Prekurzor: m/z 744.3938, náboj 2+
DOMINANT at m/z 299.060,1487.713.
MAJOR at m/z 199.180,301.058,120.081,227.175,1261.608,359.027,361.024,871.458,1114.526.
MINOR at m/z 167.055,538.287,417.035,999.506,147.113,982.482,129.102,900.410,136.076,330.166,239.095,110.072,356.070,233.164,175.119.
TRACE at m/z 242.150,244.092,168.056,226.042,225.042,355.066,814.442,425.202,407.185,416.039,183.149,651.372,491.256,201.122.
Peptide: ILFDQGYILS[Formyl]YK, probability 90%
Theoretical neutral mass: 1486.7708 Da
Error: +1.5 ppm
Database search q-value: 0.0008
Protein match: Small ribosomal subunit protein uS8 (rpsH, A5FN07)
Stretches of unproven order: S10-Y11
Labelled peaks: Imm-F = 120.081; y1-H2O = 129.102; Imm-Y = 136.076; y1 = 147.113; a2 = 199.180; b2 = 227.175; internal DQ = 244.092; y3-H2O = 407.185; y3 = 425.202; y8-H2O^2 = 491.256; y4 = 538.287; y5 = 651.372; y6 = 814.442; y7 = 871.458; y8-NH3 = 982.482; y8 = 999.506; y9 = 1114.526; y10 = 1261.608

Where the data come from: Sample organism: Flavobacterium johnsoniae. The protease used was trypsin. The experiment used Q Exactive Plus as its mass spectrometer. Note that fragments of known charge are reported as if singly charged.